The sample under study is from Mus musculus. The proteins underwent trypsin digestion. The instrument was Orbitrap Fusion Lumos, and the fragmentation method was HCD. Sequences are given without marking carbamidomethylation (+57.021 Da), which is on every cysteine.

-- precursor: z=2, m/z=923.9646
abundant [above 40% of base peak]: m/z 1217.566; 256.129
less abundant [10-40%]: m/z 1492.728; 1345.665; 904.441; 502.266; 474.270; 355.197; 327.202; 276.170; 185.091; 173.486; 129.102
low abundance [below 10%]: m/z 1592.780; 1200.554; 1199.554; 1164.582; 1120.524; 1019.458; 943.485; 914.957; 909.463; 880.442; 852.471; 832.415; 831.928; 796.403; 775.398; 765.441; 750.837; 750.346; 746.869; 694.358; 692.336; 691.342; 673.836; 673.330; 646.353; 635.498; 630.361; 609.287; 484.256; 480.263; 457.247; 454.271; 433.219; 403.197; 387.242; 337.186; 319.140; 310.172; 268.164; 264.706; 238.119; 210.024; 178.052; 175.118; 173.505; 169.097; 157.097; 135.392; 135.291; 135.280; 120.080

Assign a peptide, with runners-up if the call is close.
1. SPAVFKPTDEETIQER: 99%

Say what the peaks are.
120.080 [imm F], 157.097 [a2], 169.097 [int. PA], 175.118 [y1], 185.091 [b2], 238.119 [b3-H2O], 256.129 [b3], 268.164 [int. PAV], 276.170 [int. FK], 327.202 [a4], 337.186 [b4-H2O], 355.197 [b4], 474.270 [a5], 484.256 [b5-H2O], 502.266 [b5], 609.287 [y10++], 630.361 [b6], 646.353 [y5], 673.330 [y11++], 673.836 [y11++ M+1], 746.869 [y12++], 775.398 [y6], 796.403 [y13++], 831.928 [y14++], 880.442 [y15++], 904.441 [y7], 914.957 [prec-H2O++], 943.485 [b9], 1019.458 [y8], 1120.524 [y9], 1199.554 [y10-H2O], 1200.554 [y10-NH3], 1217.566 [y10], 1345.665 [y11], 1492.728 [y12]

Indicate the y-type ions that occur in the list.
y1, y5, y6, y7, y8, y9, y10, y11, y12, y13, y14 and y15.

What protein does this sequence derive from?
Interferon-inducible GTPase 1 (Iigp1, Q9QZ85), residues 347 to 362; it is shared, with other genes numbering 1.